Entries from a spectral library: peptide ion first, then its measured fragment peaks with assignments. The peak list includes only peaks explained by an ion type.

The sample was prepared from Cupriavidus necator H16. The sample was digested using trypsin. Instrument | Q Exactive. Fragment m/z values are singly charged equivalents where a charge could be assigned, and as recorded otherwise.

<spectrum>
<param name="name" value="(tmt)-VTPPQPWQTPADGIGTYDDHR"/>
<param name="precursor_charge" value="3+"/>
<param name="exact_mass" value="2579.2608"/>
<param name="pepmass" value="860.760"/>
<Mz>101.072 110.072 159.093 175.120 230.172 256.146 284.126 284.142 301.246 312.180 323.173 329.241 341.148 412.201 427.208 430.289 499.348 527.343 724.458 752.453 849.509 863.367 1033.473 1035.588 1316.592</Mz>
<i>9 11 9 29 56 33 10 32 11 76 18 28 10 23 12 61 13 19 23 100 9 22 31 12 43</i>
<annotation>"immonium Q" "immonium H" "immonium W" "y1" "intact tag" "internal PW-28" "internal PAD" "internal PW" "a1" "y2" "internal PPQ" "b1" "internal PADG" "internal QPW" "y3" "b2" "a3" "b3" "a5" "b5" "b6" "y7" "y9" "b7" "y12"</annotation>
</spectrum>
Posterior probability: 0.99

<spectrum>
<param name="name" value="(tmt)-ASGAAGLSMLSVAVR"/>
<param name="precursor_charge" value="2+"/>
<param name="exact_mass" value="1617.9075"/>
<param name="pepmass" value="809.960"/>
<Mz>104.054 112.088 158.093 175.120 230.171 273.214 301.210 388.240 445.263 516.299 587.337 644.360 757.442 826.466 844.476 957.505 975.509 1032.589 1088.601 1103.629 1175.638 1231.689 1318.718 1618.918</Mz>
<i>3 2 3 19 32 7 9 4 4 4 3 5 6 7 9 4 3 4 3 4 3 3 8 100</i>
<annotation>"immonium M" "immonium R-17" "y1-17" "y1" "intact tag" "a1" "b1" "b2" "b3" "b4" "b5" "b6" "b7" "b8-18" "b8" "b9-18" "b9" "y10" "b10" "y11" "b11" "y13" "y14" "prec"</annotation>
</spectrum>
Posterior probability: 0.99

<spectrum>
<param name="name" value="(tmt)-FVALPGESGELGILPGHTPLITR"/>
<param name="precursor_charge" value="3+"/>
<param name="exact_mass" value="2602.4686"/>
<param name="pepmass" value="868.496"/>
<Mz>102.056 110.072 155.082 175.120 187.072 211.145 230.172 274.105 284.126 292.142 371.158 377.241 393.190 476.309 547.346 557.222 599.390 632.435 660.430 700.437 814.505 819.487 837.498 894.518 943.548 973.562 991.571 1030.581 1069.593 1087.603 1104.655 1274.761</Mz>
<i>6 14 6 7 5 5 8 7 17 5 5 12 6 14 44 14 24 6 100 10 6 8 7 9 18 10 84 6 5 5 19 13</i>
<annotation>"immonium E" "immonium H" "internal PG" "y1" "internal GE" "internal LP" "intact tag" "internal GES" "internal PGE" "internal PGH" "internal PGES" "b1" "internal PGHT" "b2" "b3" "internal PGESGE" "y5" "a4" "b4" "y6" "b6" "y7-18" "y7" "y8" "b7" "y9-18" "y9" "b8" "b9-18" "b9" "y10" "y12"</annotation>
</spectrum>
Posterior probability: 0.99

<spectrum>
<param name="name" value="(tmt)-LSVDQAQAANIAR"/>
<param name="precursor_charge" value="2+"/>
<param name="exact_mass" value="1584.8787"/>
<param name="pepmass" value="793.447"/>
<Mz>101.072 112.088 158.094 175.120 200.104 229.131 230.172 246.157 315.261 343.256 430.289 529.358 615.360 644.383 772.443 784.447 814.456 843.481 925.492 942.514 971.540 1042.577 1057.540 1113.614 1156.613 1227.656 1243.641 1585.891</Mz>
<i>3 2 2 14 2 3 42 2 8 10 7 3 2 15 9 2 3 12 2 18 6 7 6 2 4 2 13 100</i>
<annotation>"immonium Q" "immonium R-17" "y1-17" "y1" "internal QA" "y2-17" "intact tag" "y2" "a1" "b1" "b2" "b3" "y6" "b4" "b5" "prec-18(2+)" "y8" "b6" "y9-17" "y9" "b7" "b8" "y10" "b9" "y11" "b10" "y12" "prec"</annotation>
</spectrum>
Posterior probability: 0.99